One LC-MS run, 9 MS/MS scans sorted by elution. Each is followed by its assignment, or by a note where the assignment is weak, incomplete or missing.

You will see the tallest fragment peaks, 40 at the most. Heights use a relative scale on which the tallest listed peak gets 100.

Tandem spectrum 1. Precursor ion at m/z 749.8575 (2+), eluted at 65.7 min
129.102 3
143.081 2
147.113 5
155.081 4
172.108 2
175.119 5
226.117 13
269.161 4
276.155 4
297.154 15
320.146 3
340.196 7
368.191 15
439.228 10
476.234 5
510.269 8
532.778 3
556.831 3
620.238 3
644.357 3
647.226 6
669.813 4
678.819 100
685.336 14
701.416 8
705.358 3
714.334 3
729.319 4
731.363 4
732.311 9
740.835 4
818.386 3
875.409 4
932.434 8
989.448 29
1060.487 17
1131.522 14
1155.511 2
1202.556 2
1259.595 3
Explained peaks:
| m/z | ion |
|---|---|
| 147.113 | y1 |
| 276.155 | y2 |
| 476.234 | y4 |
| 818.386 | y8 |
| 875.409 | y9 |
| 932.434 | y10 |
| 989.448 | y11 |
| 1060.487 | y12 |
| 1131.522 | y13 |
| 1202.556 | y14 |
| 1259.595 | y15 |
| 678.819 | y16++ |
| 714.334 | y17++ |
| 143.081 | b2 |
| 297.154 | b4 |
| 368.191 | b5 |
| 439.228 | b6 |
| 510.269 | b7 |
| 129.102 | y1-H2O |
| 669.813 | y16-H2O++ |
| 269.161 | a4 |
| 340.196 | a5 |
| 155.081 | internal PG |
| 226.117 | internal APG |
Peptide call: AAPGAAAGGGGGEVAEEK (confident)
Modified residues: none | Residues whose order the peaks leave open: G11-V14, A15-E16

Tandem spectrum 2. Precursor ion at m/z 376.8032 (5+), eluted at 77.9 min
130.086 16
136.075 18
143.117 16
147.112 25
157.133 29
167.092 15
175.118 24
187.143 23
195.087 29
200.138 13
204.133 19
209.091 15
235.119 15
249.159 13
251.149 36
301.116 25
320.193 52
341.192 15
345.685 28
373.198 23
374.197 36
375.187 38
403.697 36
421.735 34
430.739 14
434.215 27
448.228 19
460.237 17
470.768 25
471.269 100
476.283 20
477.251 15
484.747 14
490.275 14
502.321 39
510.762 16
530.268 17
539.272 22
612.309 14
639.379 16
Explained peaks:
| m/z | ion |
|---|---|
| 147.112 | y1 |
| 204.133 | y2 |
| 341.192 | y3 |
| 612.309 | y5 |
| 375.187 | y6++ |
| 403.697 | y7++ |
| 460.237 | y8++ |
| 510.762 | y9++ |
| 539.272 | y10++ |
| 477.251 | b4 |
| 345.685 | b6++ |
| 430.739 | b8++ |
| 130.086 | y1-NH3 |
| 530.268 | y10-H2O++ |
| 421.735 | b8-H2O++ |
| 373.198 | prec-H2O^5 |
| 448.228 | internal PHVN |
Peptide call: NKPHVNIGTIGHVD[+57.0215]HGK (tentative); alternatively NKPHVNIGTIGH[+57.0215]VDHGK (doubtful); alternatively NKPHVNIGTIGHVDH[+57.0215]GK (doubtful)
Too few site-determining ions to place the modification firmly.

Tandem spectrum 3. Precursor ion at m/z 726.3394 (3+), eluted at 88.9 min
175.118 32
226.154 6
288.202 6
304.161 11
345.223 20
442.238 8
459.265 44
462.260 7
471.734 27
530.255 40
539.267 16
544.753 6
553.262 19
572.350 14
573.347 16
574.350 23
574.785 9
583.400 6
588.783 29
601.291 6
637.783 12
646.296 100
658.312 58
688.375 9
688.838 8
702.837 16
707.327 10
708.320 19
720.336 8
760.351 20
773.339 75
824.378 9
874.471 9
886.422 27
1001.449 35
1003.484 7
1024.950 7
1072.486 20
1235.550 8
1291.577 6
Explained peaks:
| m/z | ion |
|---|---|
| 175.118 | y1 |
| 304.161 | y2 |
| 530.255 | y4 |
| 601.291 | y5 |
| 658.312 | y6 |
| 773.339 | y7 |
| 886.422 | y8 |
| 1001.449 | y9 |
| 1072.486 | y10 |
| 1235.550 | y11 |
| 442.238 | b4 |
| 471.734 | b8++ |
| 553.262 | b9++ |
| 588.783 | b10++ |
| 1291.577 | b11 |
| 646.296 | b11++ |
| 702.837 | b12++ |
| 760.351 | b13++ |
| 824.378 | b15++ |
| 544.753 | b9-NH3++ |
| 637.783 | b11-NH3++ |
| 720.336 | prec-H2O+++ |
Peptide call: [+57.0215]-KGQAEKQDYADIDGAPEER (tentative); alternatively K[+57.0215]GQAEKQDYADIDGAPEER (doubtful)
Too few site-determining ions to place the modification firmly.

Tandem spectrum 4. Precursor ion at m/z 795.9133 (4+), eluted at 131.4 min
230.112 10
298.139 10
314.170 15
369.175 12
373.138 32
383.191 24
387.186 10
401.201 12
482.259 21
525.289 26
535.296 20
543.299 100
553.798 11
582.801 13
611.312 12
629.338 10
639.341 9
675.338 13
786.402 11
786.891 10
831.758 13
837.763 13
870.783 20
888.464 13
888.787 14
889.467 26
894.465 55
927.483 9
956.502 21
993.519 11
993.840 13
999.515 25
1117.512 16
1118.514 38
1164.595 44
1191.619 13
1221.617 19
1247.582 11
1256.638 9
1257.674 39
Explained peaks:
| m/z | ion |
|---|---|
| 535.296 | y5 |
| 1221.617 | y11 |
| 611.312 | y11++ |
| 889.467 | y16++ |
| 1191.619 | y22++ |
| 837.763 | y23+++ |
| 870.783 | y24+++ |
| 894.465 | y25+++ |
| 927.483 | y26+++ |
| 956.502 | y27+++ |
| 999.515 | y28+++ |
| 314.170 | b3 |
| 401.201 | b4 |
| 383.191 | b4-H2O |
| 482.259 | b5-H2O |
| 387.186 | internal ESVA |
Peptide call: AIESVAVEPSHSPVITQTINGETVK[+58.0055]PGPHK (doubtful)

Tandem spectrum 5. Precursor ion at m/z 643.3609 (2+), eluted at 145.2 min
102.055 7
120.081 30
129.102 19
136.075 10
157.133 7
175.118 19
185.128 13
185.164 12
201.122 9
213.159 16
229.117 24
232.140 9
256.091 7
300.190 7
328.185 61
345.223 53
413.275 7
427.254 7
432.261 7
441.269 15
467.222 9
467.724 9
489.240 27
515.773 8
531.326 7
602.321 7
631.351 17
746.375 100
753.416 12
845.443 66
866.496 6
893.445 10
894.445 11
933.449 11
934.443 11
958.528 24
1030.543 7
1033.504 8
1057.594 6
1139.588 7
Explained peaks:
| m/z | ion |
|---|---|
| 175.118 | y1 |
| 631.351 | y6 |
| 746.375 | y7 |
| 845.443 | y8 |
| 958.528 | y9 |
| 1057.594 | y10 |
| 229.117 | b2 |
| 328.185 | b3 |
| 441.269 | b4 |
| 201.122 | a2 |
| 300.190 | a3 |
| 413.275 | a4 |
| 185.164 | internal VL-CO |
| 213.159 | internal VL |
| 427.254 | internal DVLV |
Peptide call: LDVLVN[+0.9840]NAGITR (confident)
Modified residues: deamidation on N6 | Residues whose order the peaks leave open: L1-D2, N7-T11

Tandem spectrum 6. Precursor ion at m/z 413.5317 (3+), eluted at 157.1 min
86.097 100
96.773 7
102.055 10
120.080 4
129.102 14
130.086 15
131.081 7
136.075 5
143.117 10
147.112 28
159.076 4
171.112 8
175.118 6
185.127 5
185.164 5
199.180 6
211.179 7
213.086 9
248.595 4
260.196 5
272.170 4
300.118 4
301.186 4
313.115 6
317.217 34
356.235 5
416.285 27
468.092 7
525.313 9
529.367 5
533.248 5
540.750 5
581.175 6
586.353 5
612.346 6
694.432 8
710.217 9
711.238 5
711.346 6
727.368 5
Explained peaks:
| m/z | ion |
|---|---|
| 147.112 | y1 |
| 260.196 | y2 |
| 317.217 | y3 |
| 416.285 | y4 |
| 529.367 | y5 |
| 468.092 | b4 |
| 581.175 | b5 |
| 710.217 | b6 |
| 130.086 | y1-NH3 |
| 129.102 | a2 |
| 143.117 | internal GI-CO |
| 171.112 | internal GI |
| 86.097 | imm(L/I) |
| 102.055 | imm(E) |
Peptide call: VGEEIEIVGIK plus an iron(III) ion in place of three protons (+52.911 Da), site not determined (fairly confident)

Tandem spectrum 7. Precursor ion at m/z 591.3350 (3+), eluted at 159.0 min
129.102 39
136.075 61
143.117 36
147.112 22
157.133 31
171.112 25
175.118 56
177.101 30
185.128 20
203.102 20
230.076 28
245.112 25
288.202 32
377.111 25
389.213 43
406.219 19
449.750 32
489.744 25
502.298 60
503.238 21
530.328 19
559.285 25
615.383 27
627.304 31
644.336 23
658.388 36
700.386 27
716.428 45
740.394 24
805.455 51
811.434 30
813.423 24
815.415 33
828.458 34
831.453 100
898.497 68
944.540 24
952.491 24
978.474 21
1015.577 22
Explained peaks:
| m/z | ion |
|---|---|
| 147.112 | y1 |
| 389.213 | y3 |
| 502.298 | y4 |
| 615.383 | y5 |
| 716.428 | y6 |
| 831.453 | y7 |
| 944.540 | y8 |
| 1015.577 | y9 |
| 644.336 | b6 |
| 828.458 | b8 |
| 129.102 | y1-H2O |
| 627.304 | b6-NH3 |
| 740.394 | b7-NH3 |
| 811.434 | b8-NH3 |
| 406.219 | b8-NH3++ |
Peptide call: QTGK[+57.0215]TAIAIDTILNQK (tentative); alternatively [+57.0215]-QTGKTAIAIDTILNQK (doubtful)
Too few site-determining ions to place the modification firmly.

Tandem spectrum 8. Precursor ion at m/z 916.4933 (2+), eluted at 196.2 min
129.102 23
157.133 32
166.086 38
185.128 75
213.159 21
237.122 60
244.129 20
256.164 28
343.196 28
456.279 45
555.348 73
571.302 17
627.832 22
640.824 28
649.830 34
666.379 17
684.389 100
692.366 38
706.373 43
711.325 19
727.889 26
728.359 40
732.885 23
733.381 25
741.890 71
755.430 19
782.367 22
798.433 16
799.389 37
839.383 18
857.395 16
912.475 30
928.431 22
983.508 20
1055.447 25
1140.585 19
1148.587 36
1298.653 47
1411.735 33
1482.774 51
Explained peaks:
| m/z | ion |
|---|---|
| 166.086 | y1 |
| 237.122 | y2 |
| 1148.587 | y12 |
| 244.129 | b2 |
| 343.196 | b3 |
| 456.279 | b4 |
| 555.348 | b5 |
| 684.389 | b6 |
| 1140.585 | b11 |
| 1298.653 | b13 |
| 649.830 | b13++ |
| 1411.735 | b14 |
| 706.373 | b14++ |
| 1482.774 | b15 |
| 741.890 | b15++ |
| 798.433 | b16++ |
| 666.379 | b6-H2O |
| 640.824 | b13-H2O++ |
| 732.885 | b15-H2O++ |
| 733.381 | b15-NH3++ |
| 157.133 | internal IA-CO |
| 185.128 | internal IA |
| 213.159 | internal VI |
| 256.164 | internal ALA |
Peptide call: DKVIVEPTSGNTGIALAF (confident)
Modified residues: none | Residues whose order the peaks leave open: D1-K2, P7-N11, T12-G13

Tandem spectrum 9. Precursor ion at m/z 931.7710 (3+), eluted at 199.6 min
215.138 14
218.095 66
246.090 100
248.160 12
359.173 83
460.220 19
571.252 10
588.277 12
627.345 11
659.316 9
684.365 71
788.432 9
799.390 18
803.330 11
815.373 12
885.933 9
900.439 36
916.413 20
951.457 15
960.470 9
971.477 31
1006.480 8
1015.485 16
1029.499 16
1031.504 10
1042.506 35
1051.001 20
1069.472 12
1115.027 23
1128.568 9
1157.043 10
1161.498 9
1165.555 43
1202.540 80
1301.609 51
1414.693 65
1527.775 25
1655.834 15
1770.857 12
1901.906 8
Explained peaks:
| m/z | ion |
|---|---|
| 248.160 | y2 |
| 246.090 | b2 |
| 359.173 | b3 |
| 460.220 | b4 |
| 588.277 | b6 |
| 659.316 | b7 |
| 1161.498 | b12 |
| 571.252 | b6-NH3 |
| 218.095 | a2 |
Peptide call: NMITGAAQMDGAILVC[+57.0215]AATDGPM[+57.0215]AQTK (doubtful); alternatively NMITGAAQMDGAILVC[+57.0215]AATD[+57.0215]GPMAQTK (doubtful)
Too few site-determining ions to place the modification firmly.

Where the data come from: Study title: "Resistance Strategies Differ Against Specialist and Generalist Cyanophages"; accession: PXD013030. Sample details: organism: Synechococcus; treatment: cyanophage infection. Digestion enzyme: trypsin. Setup: Q Exactive, HCD.